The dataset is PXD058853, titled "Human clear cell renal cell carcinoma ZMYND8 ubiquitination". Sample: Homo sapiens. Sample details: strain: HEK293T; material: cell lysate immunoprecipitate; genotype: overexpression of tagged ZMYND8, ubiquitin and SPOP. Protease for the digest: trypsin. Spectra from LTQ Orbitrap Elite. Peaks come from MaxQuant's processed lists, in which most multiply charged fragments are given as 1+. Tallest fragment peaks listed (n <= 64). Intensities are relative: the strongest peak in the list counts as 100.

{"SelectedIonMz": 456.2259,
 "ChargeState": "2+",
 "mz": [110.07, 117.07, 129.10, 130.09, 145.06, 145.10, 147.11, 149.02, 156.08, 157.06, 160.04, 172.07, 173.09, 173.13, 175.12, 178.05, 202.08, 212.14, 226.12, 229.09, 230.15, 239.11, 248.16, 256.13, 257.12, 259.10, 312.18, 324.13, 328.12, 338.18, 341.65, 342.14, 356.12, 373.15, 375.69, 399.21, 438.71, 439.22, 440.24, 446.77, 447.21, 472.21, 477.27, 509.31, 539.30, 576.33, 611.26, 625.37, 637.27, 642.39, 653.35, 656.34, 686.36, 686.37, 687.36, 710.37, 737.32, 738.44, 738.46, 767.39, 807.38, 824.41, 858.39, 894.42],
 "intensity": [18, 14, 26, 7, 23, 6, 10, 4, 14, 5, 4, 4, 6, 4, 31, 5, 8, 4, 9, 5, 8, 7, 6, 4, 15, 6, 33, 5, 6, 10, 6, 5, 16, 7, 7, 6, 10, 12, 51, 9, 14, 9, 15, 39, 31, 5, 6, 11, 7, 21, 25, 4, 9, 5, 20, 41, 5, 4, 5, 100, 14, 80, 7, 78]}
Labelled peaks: y1 175.12, y2 312.18, y3 440.24, y4 539.30, y5 653.35, y6 710.37, y7 767.39, y8 824.41, b2 145.06, b3 202.08, b4 259.10, b5 373.15, b6 472.21, b8 737.32, y7-NH3++ 375.69, y8-NH3 807.38, b5-NH3 356.12, a2 117.07, p-H2O++ 447.21, GN internal 172.07, GGN internal 229.09, H immonium 110.07
Peptide: SGGGNVQHR
Conf.: confident, 99%
Molecular formula: C35H58N16O13
Precursor error: +0.4 ppm
Cleavages seen: 8 of 8
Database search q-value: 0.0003
From protein: RNA-binding protein EWS (EWSR1, Q01844)
Observed mass: 910.437 Da
Specificity: one end was not made by the enzyme
Order not shown by the fragments: none